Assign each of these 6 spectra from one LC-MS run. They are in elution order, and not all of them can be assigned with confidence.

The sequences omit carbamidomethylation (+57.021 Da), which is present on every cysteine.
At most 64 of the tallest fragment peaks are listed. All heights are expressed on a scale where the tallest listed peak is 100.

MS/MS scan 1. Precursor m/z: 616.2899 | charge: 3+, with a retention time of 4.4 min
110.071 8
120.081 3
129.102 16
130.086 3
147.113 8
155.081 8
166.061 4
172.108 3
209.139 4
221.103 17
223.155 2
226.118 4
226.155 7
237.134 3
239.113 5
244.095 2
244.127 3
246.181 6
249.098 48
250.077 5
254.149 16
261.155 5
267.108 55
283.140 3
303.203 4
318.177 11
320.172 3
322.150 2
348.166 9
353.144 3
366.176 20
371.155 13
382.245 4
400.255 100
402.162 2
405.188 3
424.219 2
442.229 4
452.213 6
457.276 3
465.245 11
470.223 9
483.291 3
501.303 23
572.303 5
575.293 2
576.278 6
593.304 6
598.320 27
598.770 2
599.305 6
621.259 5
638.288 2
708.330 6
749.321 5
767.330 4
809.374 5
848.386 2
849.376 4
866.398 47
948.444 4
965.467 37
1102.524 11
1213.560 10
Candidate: no confident match

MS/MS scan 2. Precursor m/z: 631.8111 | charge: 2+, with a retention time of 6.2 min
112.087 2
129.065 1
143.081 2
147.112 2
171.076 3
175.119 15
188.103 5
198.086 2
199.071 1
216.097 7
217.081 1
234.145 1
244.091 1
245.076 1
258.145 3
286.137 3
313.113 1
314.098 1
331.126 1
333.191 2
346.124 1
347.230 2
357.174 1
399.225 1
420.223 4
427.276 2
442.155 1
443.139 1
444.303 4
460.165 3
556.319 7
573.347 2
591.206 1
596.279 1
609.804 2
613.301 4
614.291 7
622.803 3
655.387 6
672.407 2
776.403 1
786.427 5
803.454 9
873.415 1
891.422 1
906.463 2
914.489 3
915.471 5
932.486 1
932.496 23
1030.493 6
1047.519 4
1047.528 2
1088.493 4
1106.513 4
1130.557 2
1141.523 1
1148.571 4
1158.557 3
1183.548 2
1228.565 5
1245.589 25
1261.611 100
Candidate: none found

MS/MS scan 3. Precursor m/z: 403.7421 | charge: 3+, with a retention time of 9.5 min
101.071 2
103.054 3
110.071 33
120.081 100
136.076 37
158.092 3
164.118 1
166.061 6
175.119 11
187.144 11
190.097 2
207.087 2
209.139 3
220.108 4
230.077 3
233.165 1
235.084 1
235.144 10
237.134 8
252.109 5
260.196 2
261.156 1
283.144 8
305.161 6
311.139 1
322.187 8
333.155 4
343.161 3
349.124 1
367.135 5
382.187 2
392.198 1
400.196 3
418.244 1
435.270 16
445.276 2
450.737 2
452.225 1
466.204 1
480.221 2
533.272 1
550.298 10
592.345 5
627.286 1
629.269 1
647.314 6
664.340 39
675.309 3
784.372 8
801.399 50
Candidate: unknown

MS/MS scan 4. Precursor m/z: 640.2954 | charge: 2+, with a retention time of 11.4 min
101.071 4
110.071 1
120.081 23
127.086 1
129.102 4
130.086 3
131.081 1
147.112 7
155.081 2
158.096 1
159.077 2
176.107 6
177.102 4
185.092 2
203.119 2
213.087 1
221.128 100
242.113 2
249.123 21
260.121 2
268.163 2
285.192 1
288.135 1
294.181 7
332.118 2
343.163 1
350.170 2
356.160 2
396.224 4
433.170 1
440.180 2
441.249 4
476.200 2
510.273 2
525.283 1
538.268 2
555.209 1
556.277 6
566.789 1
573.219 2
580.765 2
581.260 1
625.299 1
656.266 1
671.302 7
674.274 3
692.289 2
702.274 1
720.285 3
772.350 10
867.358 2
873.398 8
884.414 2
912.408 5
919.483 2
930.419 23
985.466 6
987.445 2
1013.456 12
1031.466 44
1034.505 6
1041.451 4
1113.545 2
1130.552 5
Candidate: unassigned

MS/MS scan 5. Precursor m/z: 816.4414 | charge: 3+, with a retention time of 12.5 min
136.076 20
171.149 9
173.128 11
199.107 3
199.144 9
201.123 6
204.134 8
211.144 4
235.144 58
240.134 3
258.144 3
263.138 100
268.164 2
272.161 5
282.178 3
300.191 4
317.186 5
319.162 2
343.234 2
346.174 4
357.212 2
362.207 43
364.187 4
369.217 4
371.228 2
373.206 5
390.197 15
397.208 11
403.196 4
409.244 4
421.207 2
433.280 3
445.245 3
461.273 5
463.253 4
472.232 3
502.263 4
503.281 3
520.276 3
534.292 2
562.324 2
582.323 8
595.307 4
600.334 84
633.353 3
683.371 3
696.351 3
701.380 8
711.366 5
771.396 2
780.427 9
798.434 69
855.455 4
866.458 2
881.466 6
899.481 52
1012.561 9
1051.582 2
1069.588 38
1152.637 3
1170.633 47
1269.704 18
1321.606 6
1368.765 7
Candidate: not identified

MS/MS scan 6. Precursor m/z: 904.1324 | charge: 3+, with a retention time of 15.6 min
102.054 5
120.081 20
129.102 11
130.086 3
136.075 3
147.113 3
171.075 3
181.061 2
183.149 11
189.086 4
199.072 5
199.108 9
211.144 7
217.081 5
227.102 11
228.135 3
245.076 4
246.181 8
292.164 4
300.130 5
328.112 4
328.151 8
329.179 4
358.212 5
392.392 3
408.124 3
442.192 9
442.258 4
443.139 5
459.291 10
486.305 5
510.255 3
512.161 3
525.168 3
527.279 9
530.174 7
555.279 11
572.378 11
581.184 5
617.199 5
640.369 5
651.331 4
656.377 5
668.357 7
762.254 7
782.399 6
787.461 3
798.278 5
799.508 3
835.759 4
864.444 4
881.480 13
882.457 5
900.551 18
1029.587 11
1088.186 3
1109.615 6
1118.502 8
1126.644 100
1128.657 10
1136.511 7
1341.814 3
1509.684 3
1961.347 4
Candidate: ESEDSSYKPIFSTLPETNILNVVK
Posterior probability: 90%
Also possible: nothing close
Identified fragments:
| m/z | ion |
|---|---|
| 147.113 | y1 |
| 246.181 | y2 |
| 459.291 | y4 |
| 572.378 | y5 |
| 799.508 | y7 |
| 900.551 | y8 |
| 1029.587 | y9 |
| 1126.644 | y10 |
| 217.081 | b2 |
| 798.278 | b7 |
| 1136.511 | b10 |
| 129.102 | y1-18 |
| 130.086 | y1-17 |
| 1109.615 | y10-17 |
| 199.072 | b2-18 |
| 328.112 | b3-18 |
| 443.139 | b4-18 |
| 530.174 | b5-18 |
| 617.199 | b6-18 |
| 1118.502 | b10-18 |
| 102.054 | a1 |
| 189.086 | a2 |
| 183.149 | int. PI-28 |
| 199.108 | int. PE-28 |
| 211.144 | int. PI |
| 227.102 | int. PE |
| 228.135 | int. NI |
| 245.076 | int. ED |
| 292.164 | int. YK |
| 328.151 | int. PET |
| 329.179 | int. TNI |
| 358.212 | int. PIF |
| 442.192 | int. PETN |
| 486.305 | int. KPIF |
| 555.279 | int. PETNI |
| 668.357 | int. PETNIL |
| 120.081 | imm F |
| 136.075 | imm Y |

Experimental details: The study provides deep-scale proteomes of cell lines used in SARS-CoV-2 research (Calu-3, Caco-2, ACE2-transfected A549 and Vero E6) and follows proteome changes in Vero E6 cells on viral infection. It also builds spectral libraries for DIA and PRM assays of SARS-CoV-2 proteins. Peptides were produced with trypsin as the protease. Measured on Orbitrap Fusion Lumos.